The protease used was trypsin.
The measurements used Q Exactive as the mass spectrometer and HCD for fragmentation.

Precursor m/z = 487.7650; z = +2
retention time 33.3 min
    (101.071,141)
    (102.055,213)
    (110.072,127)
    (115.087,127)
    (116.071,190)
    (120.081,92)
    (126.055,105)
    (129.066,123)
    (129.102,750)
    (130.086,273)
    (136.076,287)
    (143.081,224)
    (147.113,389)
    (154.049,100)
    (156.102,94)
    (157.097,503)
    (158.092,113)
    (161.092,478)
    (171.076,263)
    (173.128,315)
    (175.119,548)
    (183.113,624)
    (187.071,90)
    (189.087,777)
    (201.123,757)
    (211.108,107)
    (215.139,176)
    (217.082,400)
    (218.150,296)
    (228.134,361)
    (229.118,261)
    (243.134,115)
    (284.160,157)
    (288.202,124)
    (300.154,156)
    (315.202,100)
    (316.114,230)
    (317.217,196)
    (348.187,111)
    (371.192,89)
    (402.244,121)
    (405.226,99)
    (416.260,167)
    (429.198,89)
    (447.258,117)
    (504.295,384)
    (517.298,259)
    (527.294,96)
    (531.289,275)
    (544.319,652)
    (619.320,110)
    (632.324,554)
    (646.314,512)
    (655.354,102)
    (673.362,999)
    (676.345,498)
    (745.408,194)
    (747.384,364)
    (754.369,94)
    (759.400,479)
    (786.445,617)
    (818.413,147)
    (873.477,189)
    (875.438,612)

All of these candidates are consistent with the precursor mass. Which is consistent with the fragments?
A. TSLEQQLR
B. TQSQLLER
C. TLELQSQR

Candidate A: TSLEQQLR.

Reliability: 99%
Fragment assignments:
imm(Q): 101.071
imm(E): 102.055
y1-NH3: 158.092
a2: 161.092
b2-H2O: 171.076
y1: 175.119
b2: 189.087
b3-H2O: 284.160
y2: 288.202
int LEQ: 371.192
y3: 416.260
y4-NH3: 527.294
y4: 544.319
y5-H2O: 655.354
y5: 673.362
y6: 786.445
y7: 873.477